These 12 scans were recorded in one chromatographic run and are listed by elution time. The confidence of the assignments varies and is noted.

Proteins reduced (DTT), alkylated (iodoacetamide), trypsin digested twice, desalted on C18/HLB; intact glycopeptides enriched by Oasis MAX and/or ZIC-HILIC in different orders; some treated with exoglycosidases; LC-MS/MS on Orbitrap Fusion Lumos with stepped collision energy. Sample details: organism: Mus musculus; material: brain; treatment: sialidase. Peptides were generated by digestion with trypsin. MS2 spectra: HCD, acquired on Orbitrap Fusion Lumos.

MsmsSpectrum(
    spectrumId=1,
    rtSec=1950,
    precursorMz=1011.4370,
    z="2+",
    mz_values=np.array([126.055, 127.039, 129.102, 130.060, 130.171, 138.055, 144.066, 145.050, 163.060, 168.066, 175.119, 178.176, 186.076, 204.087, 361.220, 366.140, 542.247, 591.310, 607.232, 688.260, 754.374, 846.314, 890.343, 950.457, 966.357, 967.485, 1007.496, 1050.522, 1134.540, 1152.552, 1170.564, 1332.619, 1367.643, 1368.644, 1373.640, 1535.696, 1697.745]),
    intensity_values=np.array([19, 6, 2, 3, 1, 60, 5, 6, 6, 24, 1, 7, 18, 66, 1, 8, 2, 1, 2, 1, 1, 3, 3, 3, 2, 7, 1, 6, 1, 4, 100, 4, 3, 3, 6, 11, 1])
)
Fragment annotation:
175.119 → y1 +R
361.220 → y3 +VS
591.310 → y5 +TE
754.374 → y6 +Y
138.055 → HexNAc fragment oxonium
144.066 → HexNAc fragment oxonium
168.066 → HexNAc-2H2O oxonium
186.076 → HexNAc-H2O oxonium
204.087 → HexNAc oxonium
366.140 → HexHexNAc oxonium
967.485 → Y0
1170.564 → Y1
1373.640 → Y2
1535.696 → Y3
1697.745 → Y4
Ranking:
  VN(HexNAc2Hex4)YTEVSR | highly likely, 90%
PTMs: an N-glycan of composition HexNAc2Hex4 on N2 | Cleavages seen: 4 of 7 | Protein: Alpha-N-acetylgalactosaminidase (Naga, Q9QWR8)

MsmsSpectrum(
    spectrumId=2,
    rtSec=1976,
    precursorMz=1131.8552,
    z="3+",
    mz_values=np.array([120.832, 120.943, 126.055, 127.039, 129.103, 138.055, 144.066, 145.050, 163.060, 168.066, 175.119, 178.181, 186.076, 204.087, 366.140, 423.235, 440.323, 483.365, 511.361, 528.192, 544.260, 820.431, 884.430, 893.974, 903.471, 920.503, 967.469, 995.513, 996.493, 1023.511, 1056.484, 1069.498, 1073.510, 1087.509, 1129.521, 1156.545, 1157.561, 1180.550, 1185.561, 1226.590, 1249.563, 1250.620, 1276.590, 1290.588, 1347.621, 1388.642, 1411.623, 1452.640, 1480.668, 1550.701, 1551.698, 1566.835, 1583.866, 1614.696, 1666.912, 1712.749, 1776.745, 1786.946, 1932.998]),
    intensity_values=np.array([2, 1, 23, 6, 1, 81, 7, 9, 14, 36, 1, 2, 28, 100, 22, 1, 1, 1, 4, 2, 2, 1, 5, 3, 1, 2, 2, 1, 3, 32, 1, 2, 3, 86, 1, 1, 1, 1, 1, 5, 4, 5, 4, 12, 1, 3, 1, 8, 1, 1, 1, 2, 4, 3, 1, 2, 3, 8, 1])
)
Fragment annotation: -
Ranking: unassigned

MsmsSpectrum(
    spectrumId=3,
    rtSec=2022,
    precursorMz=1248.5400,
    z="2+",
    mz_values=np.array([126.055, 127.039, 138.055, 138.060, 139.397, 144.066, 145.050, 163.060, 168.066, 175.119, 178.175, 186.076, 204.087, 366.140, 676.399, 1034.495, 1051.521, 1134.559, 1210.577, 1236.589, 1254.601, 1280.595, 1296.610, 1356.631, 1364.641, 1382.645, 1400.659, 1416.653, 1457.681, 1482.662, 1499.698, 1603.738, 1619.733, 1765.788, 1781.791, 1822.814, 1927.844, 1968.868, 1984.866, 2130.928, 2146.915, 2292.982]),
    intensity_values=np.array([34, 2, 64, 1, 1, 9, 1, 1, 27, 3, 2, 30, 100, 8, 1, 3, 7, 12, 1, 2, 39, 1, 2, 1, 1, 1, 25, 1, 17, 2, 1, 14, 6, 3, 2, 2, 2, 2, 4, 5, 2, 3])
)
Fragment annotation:
175.119 → y1 +R
676.399 → y6
138.055 → HexNAc fragment oxonium
144.066 → HexNAc fragment oxonium
168.066 → HexNAc-2H2O oxonium
186.076 → HexNAc-H2O oxonium
204.087 → HexNAc oxonium
366.140 → HexHexNAc oxonium
1051.521 → Y0
1254.601 → Y1
1400.659 → Y1+Fuc
1457.681 → Y2
1603.738 → Y2+Fuc
1619.733 → Y3
1781.791 → Y4
Ranking:
  TC(cam)NSSLTLR carrying about 1445 Da of N-glycan of unsettled composition | highly likely, 90%

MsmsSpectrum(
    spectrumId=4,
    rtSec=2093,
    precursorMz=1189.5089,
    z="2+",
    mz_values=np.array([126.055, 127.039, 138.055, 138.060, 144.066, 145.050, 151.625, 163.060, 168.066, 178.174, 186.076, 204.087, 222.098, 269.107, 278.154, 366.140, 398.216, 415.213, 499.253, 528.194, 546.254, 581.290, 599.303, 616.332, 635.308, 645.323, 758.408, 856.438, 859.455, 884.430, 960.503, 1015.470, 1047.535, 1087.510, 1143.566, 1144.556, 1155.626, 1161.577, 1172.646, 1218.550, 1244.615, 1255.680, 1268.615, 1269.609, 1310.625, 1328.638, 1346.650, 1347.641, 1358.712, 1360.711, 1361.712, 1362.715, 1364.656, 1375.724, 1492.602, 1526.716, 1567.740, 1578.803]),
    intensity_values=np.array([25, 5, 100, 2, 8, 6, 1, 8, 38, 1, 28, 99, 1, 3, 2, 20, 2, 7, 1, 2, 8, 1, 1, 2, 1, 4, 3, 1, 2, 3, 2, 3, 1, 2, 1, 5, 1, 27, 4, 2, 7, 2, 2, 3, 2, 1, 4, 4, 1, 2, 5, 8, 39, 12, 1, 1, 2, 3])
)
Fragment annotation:
278.154 → y2 +MK
415.213 → y3 +H
546.254 → y4 +M
645.323 → y5 +V
758.408 → y6 +L
859.455 → y7 +T
960.503 → y8 +T
1047.535 → y9 +S
616.332 → b6
884.430 → b8 +MH
1015.470 → b9 +M
499.253 → b5-H2O
599.303 → b6-NH3
856.438 → a8
138.055 → HexNAc fragment oxonium
144.066 → HexNAc fragment oxonium
168.066 → HexNAc-2H2O oxonium
186.076 → HexNAc-H2O oxonium
204.087 → HexNAc oxonium
366.140 → HexHexNAc oxonium
528.194 → Hex2HexNAc oxonium
581.290 → Y0++
1161.577 → Y0
1364.656 → Y1
1567.740 → Y2
269.107 → internal MH
Ranking:
  N(HexNAc2Hex5)STTLVMHMK | highly likely, 90%
PTMs: an N-glycan of composition HexNAc2Hex5 on N1 | Cleavages seen: 9 of 9

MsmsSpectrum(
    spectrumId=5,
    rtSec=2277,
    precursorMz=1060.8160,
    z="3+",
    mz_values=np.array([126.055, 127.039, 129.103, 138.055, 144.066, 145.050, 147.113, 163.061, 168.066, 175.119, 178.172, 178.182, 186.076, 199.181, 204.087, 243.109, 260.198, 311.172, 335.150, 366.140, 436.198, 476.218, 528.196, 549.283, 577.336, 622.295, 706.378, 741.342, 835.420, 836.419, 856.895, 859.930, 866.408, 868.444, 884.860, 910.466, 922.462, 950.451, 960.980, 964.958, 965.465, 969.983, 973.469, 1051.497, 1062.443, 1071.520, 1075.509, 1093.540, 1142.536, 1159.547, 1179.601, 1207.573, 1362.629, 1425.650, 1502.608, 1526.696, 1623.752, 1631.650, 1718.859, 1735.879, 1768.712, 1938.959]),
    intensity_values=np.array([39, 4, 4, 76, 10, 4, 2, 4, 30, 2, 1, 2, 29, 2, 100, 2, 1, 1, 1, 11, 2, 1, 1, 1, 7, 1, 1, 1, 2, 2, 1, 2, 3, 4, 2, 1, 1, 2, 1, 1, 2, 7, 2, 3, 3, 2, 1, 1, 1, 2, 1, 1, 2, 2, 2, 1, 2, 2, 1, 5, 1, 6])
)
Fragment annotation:
147.113 → y1 +K
260.198 → y2 +I
577.336 → y5 +PGY
706.378 → y6 +E
835.420 → y7 +E
950.451 → y8 +D
1051.497 → y9 +T
1179.601 → y10 +K
1159.547 → b10
129.103 → y1-H2O
199.181 → a2
138.055 → HexNAc fragment oxonium
144.066 → HexNAc fragment oxonium
168.066 → HexNAc-2H2O oxonium
186.076 → HexNAc-H2O oxonium
204.087 → HexNAc oxonium
366.140 → HexHexNAc oxonium
528.196 → Hex2HexNAc oxonium
868.444 → Y0++
969.983 → Y1++
1071.520 → Y2++
1735.879 → Y0
1938.959 → Y1
Ranking:
  IISENKTDEEPGYIK with an N-glycan of about 1445 Da, composition not settled | highly likely, 90%

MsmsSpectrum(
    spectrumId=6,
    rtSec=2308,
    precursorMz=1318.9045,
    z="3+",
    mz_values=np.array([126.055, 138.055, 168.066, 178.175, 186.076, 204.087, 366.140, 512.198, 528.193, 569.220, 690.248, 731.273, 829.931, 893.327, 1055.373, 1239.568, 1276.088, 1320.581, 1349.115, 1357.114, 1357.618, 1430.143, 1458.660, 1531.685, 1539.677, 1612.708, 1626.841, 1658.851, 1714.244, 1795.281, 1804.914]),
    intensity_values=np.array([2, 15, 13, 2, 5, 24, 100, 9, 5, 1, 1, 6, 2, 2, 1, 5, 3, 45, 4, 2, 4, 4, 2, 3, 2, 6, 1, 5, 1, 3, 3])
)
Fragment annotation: -
Ranking: none found

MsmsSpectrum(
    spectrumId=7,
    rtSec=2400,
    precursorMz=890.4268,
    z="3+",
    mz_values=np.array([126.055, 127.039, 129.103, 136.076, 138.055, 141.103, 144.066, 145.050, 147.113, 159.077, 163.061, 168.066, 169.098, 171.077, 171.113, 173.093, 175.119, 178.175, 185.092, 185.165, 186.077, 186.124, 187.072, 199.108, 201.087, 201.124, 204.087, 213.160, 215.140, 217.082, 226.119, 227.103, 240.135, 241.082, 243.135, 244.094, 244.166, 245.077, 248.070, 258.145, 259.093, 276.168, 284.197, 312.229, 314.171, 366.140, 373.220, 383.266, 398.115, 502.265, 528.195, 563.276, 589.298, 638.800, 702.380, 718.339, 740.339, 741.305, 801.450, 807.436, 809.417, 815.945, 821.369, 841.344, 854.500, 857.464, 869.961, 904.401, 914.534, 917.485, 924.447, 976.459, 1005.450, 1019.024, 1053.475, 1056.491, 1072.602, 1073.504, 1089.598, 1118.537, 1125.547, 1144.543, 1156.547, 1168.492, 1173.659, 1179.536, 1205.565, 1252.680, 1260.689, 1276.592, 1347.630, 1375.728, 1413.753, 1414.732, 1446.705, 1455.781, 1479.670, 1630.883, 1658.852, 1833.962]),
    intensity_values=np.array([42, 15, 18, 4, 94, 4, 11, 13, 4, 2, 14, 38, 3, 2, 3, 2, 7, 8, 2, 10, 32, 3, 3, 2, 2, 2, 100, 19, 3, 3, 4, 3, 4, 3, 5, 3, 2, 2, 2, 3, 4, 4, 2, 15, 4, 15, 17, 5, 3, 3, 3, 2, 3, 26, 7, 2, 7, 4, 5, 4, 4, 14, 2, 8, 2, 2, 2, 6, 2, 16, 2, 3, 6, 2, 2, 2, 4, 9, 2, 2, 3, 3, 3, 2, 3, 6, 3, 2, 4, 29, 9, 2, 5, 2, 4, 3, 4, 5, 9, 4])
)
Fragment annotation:
175.119 → y1 +R
276.168 → y2 +T
373.220 → y3 +P
589.298 → y5 +TD
702.380 → y6 +I
801.450 → y7 +V
914.534 → y8 +L
1072.602 → y10 +GT
1173.659 → y11 +T
1260.689 → y12 +S
186.124 → b2 +GK
169.098 → b2-NH3
240.135 → b3-NH3
138.055 → HexNAc fragment oxonium
144.066 → HexNAc fragment oxonium
168.066 → HexNAc-2H2O oxonium
186.077 → HexNAc-H2O oxonium
204.087 → HexNAc oxonium
366.140 → HexHexNAc oxonium
528.195 → Hex2HexNAc oxonium
815.945 → Y0++
917.485 → Y1++
1019.024 → Y2++
1630.883 → Y0
1833.962 → Y1
159.077 → internal TG
171.113 → internal PT-CO
185.165 → internal LV-CO
199.108 → internal PT
213.160 → internal LV
215.140 → internal TL
217.082 → internal TD
Ranking:
  GKANSTGTLVITDPTR, glycosylated (about 1038 Da of glycan, composition uncertain) | highly likely, 90%

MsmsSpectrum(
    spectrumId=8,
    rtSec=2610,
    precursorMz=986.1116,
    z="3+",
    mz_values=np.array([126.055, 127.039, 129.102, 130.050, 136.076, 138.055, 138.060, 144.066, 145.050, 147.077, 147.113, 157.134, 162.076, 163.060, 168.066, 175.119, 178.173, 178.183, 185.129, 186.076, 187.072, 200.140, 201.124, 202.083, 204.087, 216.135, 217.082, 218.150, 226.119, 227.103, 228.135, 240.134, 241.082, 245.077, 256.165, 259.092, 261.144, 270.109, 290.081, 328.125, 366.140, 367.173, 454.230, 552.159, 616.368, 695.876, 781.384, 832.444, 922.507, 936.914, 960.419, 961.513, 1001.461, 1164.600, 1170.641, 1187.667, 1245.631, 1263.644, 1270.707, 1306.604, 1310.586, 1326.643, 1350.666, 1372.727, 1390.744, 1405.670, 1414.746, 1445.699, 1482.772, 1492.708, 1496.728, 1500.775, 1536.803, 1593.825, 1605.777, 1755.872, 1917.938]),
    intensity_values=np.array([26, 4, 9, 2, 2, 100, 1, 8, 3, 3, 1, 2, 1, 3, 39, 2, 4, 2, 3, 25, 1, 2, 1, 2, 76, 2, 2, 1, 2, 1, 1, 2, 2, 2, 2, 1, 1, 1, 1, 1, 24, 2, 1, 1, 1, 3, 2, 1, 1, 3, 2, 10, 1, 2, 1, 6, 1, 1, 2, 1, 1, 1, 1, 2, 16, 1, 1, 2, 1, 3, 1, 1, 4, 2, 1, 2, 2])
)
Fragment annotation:
147.113 → y1 +K
218.150 → y2 +A
616.368 → y6
832.444 → y8 +TD
129.102 → y1-H2O
200.140 → y2-H2O
201.124 → y2-NH3
226.119 → b2-NH3
138.055 → HexNAc fragment oxonium
144.066 → HexNAc fragment oxonium
168.066 → HexNAc-2H2O oxonium
186.076 → HexNAc-H2O oxonium
204.087 → HexNAc oxonium
366.140 → HexHexNAc oxonium
695.876 → Y1++
1187.667 → Y0
1390.744 → Y1
1536.803 → Y1+Fuc
1593.825 → Y2
1755.872 → Y3
1917.938 → Y4
187.072 → internal EG
217.082 → internal TD
228.135 → internal NI
Ranking:
  KN(HexNAc4Hex5Fuc1)ITDLVEGAK | highly likely, 90%
PTMs: an N-glycan of composition HexNAc4Hex5Fuc1 on N2 | Cleavages seen: 4 of 10

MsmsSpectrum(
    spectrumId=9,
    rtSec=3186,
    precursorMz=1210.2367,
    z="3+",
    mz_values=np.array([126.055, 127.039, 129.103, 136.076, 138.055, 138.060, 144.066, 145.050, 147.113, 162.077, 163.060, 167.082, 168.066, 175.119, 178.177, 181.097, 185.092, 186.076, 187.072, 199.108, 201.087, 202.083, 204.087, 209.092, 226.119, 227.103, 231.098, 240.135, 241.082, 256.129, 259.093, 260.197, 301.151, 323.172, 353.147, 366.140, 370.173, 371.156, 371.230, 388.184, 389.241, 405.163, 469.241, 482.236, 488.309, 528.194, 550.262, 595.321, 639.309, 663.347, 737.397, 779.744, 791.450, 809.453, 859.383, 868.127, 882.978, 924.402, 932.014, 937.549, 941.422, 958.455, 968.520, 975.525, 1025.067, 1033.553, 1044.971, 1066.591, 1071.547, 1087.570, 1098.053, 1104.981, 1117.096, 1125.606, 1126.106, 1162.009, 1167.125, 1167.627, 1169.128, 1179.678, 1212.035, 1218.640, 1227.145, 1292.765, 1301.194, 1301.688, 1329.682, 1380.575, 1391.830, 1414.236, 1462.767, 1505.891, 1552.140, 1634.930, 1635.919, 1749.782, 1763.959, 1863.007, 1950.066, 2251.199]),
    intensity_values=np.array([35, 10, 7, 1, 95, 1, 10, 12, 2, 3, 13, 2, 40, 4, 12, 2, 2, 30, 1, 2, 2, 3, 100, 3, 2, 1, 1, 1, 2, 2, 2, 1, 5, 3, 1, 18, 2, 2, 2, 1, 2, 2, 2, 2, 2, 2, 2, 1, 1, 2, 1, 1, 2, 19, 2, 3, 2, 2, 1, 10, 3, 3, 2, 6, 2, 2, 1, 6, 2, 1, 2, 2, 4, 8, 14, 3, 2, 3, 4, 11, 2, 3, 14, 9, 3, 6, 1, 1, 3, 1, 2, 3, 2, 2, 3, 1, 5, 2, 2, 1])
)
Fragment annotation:
147.113 → y1 +K
260.197 → y2 +L
389.241 → y3 +E
488.309 → y4 +V
809.453 → y7 +PSH
937.549 → y8 +K
1066.591 → y9 +E
1179.678 → y10 +L
1292.765 → y11 +I
1391.830 → y12 +V
1763.959 → y15 +EEN
932.014 → y16++ +V
1950.066 → y17 +S
975.525 → y17++
1025.067 → y18++ +V
202.083 → b2 +SN
301.151 → b3 +V
388.184 → b4 +S
859.383 → b8
958.455 → b9 +V
129.103 → y1-H2O
371.230 → y3-H2O
791.450 → y7-H2O
370.173 → b4-H2O
371.156 → b4-NH3
469.241 → b5-H2O
941.422 → b9-NH3
138.055 → HexNAc fragment oxonium
144.066 → HexNAc fragment oxonium
168.066 → HexNAc-2H2O oxonium
186.076 → HexNAc-H2O oxonium
204.087 → HexNAc oxonium
366.140 → HexHexNAc oxonium
528.194 → Hex2HexNAc oxonium
1125.606 → Y0++
1227.145 → Y1++
167.082 → internal PS-H2O
185.092 → internal PS
231.098 → internal EE-CO
241.082 → internal EE-H2O
259.093 → internal EE
550.262 → internal PSHVE
663.347 → internal PSHVEL
1126.106 → Y0++ isotope
Ranking:
  SN(HexNAc2Hex6)VSVEENVILEKPSHVELK | highly likely, 90%
PTMs: an N-glycan of composition HexNAc2Hex6 on N2 | Cleavages seen: 14 of 19 | Protein: Embigin (Emb, P21995)

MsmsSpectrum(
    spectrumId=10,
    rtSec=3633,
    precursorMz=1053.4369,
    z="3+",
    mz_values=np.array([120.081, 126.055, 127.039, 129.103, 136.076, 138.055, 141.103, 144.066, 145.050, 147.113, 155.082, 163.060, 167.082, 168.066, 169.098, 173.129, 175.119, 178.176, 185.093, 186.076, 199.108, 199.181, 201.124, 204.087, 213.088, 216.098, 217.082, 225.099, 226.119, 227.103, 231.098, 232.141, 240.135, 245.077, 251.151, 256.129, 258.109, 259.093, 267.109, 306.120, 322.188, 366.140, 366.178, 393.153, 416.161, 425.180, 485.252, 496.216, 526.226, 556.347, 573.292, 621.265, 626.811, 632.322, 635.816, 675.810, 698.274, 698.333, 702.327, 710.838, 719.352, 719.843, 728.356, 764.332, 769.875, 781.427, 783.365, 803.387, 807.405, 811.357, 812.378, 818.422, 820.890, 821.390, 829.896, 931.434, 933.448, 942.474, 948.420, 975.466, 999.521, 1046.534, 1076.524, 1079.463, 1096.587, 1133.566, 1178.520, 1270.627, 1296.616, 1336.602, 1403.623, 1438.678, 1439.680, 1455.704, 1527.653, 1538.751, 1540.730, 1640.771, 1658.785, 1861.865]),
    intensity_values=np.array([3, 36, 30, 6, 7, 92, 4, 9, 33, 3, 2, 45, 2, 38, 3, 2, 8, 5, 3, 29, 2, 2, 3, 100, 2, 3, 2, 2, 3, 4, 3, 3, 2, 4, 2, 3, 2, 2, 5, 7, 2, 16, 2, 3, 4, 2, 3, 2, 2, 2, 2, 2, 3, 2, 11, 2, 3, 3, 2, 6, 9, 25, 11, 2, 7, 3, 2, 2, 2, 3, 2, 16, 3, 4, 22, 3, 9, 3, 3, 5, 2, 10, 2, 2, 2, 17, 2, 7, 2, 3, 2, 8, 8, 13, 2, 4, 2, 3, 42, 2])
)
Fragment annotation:
175.119 → y1 +R
322.188 → y2 +F
485.252 → y3 +Y
632.322 → y4 +F
719.352 → y5 +S
818.422 → y6 +V
933.448 → y7 +D
1046.534 → y8 +L
1133.566 → y9 +S
1270.627 → y10 +H
635.816 → y10++
702.327 → y5-NH3
626.811 → y10-H2O++
306.120 → b3-NH3
393.153 → b4-NH3
621.265 → b6-NH3
138.055 → HexNAc fragment oxonium
144.066 → HexNAc fragment oxonium
168.066 → HexNAc-2H2O oxonium
186.076 → HexNAc-H2O oxonium
204.087 → HexNAc oxonium
366.140 → HexHexNAc oxonium
728.356 → Y0++
829.896 → Y1++
931.434 → Y2++
1455.704 → Y0
1658.785 → Y1
1861.865 → Y2
173.129 → internal SL-CO
201.124 → internal SL
225.099 → internal HS
120.081 → F immonium
136.076 → Y immonium
Ranking:
  AN(HexNAc2Hex8)HSLDVSFYFR | highly likely, 90%
PTMs: an N-glycan of composition HexNAc2Hex8 on N2 | Cleavages seen: 10 of 11

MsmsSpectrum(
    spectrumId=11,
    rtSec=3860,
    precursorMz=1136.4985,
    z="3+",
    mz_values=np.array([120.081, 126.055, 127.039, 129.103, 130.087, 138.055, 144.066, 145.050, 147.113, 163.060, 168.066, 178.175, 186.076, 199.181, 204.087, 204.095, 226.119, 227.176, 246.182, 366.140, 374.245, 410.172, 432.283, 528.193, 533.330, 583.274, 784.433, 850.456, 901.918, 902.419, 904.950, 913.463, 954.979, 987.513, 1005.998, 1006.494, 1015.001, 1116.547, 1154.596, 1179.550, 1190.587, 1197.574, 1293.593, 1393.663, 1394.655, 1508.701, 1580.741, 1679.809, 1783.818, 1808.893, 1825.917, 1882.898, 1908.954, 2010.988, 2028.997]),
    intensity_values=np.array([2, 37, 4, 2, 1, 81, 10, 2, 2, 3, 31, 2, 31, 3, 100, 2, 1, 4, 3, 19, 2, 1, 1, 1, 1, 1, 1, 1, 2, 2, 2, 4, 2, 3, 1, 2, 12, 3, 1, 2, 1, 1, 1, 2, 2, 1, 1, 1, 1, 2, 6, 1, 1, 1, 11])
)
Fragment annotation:
147.113 → y1 +K
246.182 → y2 +V
432.283 → y4 +SV
533.330 → y5 +T
784.433 → y7 +HN
1190.587 → y10 +NYE
227.176 → b2 +LL
374.245 → b3 +F
1179.550 → b9
1293.593 → b10 +N
1580.741 → b13 +TSV
1679.809 → b14 +V
129.103 → y1-H2O
130.087 → y1-NH3
199.181 → a2
138.055 → HexNAc fragment oxonium
144.066 → HexNAc fragment oxonium
168.066 → HexNAc-2H2O oxonium
186.076 → HexNAc-H2O oxonium
204.087 → HexNAc oxonium
366.140 → HexHexNAc oxonium
528.193 → Hex2HexNAc oxonium
1015.001 → Y1++
1116.547 → Y2++
1197.574 → Y3++
1825.917 → Y0
2028.997 → Y1
410.172 → internal FFD
120.081 → F immonium
Ranking:
  LLFFDNYEHN(HexNAc3Hex6)TSVVK | highly likely, 90%
PTMs: an N-glycan of composition HexNAc3Hex6 on N10 | Cleavages seen: 9 of 14

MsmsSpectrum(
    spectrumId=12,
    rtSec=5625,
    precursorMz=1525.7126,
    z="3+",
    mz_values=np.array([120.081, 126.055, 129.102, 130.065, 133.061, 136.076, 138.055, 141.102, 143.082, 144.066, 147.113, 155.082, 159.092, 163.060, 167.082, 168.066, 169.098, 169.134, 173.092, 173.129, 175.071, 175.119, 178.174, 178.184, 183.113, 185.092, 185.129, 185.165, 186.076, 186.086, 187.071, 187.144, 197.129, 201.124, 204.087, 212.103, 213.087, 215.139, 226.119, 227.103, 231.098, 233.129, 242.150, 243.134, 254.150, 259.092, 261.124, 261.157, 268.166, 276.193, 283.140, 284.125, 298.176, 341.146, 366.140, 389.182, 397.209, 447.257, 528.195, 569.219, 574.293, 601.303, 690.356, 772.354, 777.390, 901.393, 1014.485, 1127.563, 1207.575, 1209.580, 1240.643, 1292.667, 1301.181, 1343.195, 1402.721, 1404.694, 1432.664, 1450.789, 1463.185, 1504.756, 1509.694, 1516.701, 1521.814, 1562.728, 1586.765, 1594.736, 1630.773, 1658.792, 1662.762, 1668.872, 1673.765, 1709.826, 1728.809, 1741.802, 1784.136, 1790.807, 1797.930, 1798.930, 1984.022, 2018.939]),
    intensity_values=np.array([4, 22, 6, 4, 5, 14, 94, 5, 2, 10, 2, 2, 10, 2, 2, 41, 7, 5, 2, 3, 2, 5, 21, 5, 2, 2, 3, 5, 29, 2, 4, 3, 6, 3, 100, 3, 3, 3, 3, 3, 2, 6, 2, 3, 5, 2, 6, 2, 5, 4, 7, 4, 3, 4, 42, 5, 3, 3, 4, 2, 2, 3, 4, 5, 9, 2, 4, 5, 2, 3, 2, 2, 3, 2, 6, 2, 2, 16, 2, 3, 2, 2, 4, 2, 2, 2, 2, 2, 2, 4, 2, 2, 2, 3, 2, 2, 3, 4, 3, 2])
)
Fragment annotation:
175.119 → y1 +R
772.354 → y7
901.393 → y8 +E
1014.485 → y9 +L
1127.563 → y10 +L
1240.643 → y11 +I
1450.789 → y13 +PI
1521.814 → y14 +A
1668.872 → y15 +F
1797.930 → y16 +E
1984.022 → y18 +SV
173.092 → b2 +AT
155.082 → b2-H2O
226.119 → b3-H2O
601.303 → b6-NH3
138.055 → HexNAc fragment oxonium
144.066 → HexNAc fragment oxonium
168.066 → HexNAc-2H2O oxonium
186.076 → HexNAc-H2O oxonium
204.087 → HexNAc oxonium
366.140 → HexHexNAc oxonium
528.195 → Hex2HexNAc oxonium
1301.181 → Y0++
1402.721 → Y1++
141.102 → internal AP-CO
143.082 → internal AA
169.098 → internal AP
173.129 → internal LS-CO
183.113 → internal LS-H2O
201.124 → internal LS
215.139 → internal LE-CO
243.134 → internal LE
120.081 → F immonium
1798.930 → y16 isotope
Ranking:
  ATAFNLSVEFAPIILLESHC(cam)AAAR, glycosylated (about 1972 Da of glycan, composition uncertain), taking the precursor as the M+2 isotope peak | highly likely, 90%